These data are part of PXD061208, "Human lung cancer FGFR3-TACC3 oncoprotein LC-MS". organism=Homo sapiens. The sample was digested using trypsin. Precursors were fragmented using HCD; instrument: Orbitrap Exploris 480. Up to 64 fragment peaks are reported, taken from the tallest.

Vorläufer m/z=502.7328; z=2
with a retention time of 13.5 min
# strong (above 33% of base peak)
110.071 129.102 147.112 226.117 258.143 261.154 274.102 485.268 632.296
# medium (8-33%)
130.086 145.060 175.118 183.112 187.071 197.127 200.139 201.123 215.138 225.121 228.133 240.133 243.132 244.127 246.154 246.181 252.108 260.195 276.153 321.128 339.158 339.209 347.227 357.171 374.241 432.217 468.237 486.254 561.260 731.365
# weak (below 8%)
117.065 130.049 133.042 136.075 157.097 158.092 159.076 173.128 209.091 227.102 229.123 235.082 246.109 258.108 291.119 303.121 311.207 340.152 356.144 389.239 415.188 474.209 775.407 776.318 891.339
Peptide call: SGEVAEGEAR [almost certain, 99%]
Modified residues: none | Formula: C39H65N13O18 | Calculated monoisotopic mass: 1003.4571 Da | Explained intensity: 22% | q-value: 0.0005 | Measured neutral mass: 1003.451 Da | Order not fixed by the main ion series: S1-G2, G7-E8
Identified fragments: 117.065 (a2) | 145.060 (b2) | 158.092 (y1-NH3) | 175.118 (y1) | 246.109 (a3) | 246.154 (y2) | 258.108 (AEG internal) | 274.102 (b3) | 415.188 (y4-NH3) | 432.217 (y4) | 561.260 (y5) | 632.296 (y6) | 731.365 (y7)